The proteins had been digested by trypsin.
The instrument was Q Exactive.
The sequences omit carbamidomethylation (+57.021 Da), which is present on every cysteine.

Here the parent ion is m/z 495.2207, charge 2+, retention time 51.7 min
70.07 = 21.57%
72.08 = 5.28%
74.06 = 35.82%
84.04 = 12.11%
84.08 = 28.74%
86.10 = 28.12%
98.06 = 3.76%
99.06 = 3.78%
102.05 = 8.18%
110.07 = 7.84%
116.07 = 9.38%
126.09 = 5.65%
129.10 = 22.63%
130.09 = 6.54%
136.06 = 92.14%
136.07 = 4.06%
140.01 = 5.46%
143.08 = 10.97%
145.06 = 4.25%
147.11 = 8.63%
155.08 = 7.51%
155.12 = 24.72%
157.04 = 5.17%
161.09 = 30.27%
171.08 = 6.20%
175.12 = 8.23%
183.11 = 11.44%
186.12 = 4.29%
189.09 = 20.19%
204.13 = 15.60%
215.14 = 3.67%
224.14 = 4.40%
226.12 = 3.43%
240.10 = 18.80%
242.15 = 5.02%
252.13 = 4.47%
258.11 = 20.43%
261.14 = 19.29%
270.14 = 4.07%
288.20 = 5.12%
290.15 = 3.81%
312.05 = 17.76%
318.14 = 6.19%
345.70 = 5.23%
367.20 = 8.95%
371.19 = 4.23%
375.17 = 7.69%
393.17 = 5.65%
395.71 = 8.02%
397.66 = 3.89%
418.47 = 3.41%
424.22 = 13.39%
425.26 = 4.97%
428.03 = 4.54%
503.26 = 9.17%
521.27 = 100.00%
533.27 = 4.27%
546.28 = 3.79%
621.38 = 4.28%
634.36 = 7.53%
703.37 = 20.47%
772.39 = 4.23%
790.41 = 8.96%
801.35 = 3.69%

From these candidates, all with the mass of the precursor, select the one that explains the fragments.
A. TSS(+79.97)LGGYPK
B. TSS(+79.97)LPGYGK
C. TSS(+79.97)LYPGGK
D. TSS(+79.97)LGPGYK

B, i.e. TSS(+79.97)LPGYGK.

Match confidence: almost certain
Peak assignments:
ion	m/z
Imm-P	70.07
a1	74.06
Imm-K-NH3	84.08
Imm-L/I	86.10
y1-H2O	129.10
y1-NH3	130.09
Imm-Y	136.07
y1	147.11
PG internal	155.08
a2	161.09
b2-H2O	171.08
y2-H2O	186.12
b2	189.09
y2	204.13
b3-H3PO4	258.11
y5(2+)	261.14
PGY internal	318.14
y3	367.20
b4-H3PO4	371.19
PGYG internal	375.17
y8-H3PO4(2+)	395.71
y4	424.22
y5	521.27
y6	634.36
y7-H3PO4	703.37
y8-H3PO4	790.41
y7	801.35